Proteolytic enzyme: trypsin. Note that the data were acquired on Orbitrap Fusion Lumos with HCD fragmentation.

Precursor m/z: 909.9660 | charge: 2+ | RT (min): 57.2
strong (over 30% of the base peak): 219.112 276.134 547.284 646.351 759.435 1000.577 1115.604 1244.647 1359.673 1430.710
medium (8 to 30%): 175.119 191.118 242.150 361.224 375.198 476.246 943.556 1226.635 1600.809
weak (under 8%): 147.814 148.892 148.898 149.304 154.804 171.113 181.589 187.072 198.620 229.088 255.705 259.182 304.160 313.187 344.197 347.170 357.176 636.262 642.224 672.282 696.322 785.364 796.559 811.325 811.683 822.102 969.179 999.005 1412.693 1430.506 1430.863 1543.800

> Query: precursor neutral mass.
Computed: 1817.917 Da. Method: (m/z − 1.00728) × 2.

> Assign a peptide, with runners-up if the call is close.
FAGIADEDGK[Propionyl]LVATAER (prob. 90%)

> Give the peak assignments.
1430.710 (y(13)), 1359.673 (y(12)), 1000.577 (y(9)), 276.134 (b(3)), 547.284 (y(5)), 1244.647 (y(11)), 1115.604 (y(10)), 646.351 (y(6)), 219.112 (b(2)), 759.435 (y(7)), 191.118 (a(2)), 476.246 (y(4)), 175.119 (y(1)), 242.150 (internal GK[Propionyl]), 943.556 (y(8)), 1226.635 (y(11)-H2O), 1600.809 (y(15)), 375.198 (y(3)), 1543.800 (y(14)), 357.176 (internal DGK[Propionyl]), 313.187 (internal AGIA), 1412.693 (y(13)-H2O), 171.113 (internal GI), 304.160 (y(2)), 187.072 (internal AD)

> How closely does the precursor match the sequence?
With a calculated m/z of 909.9652, the error comes to +0.8 ppm.

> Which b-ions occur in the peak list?
b2 and b3.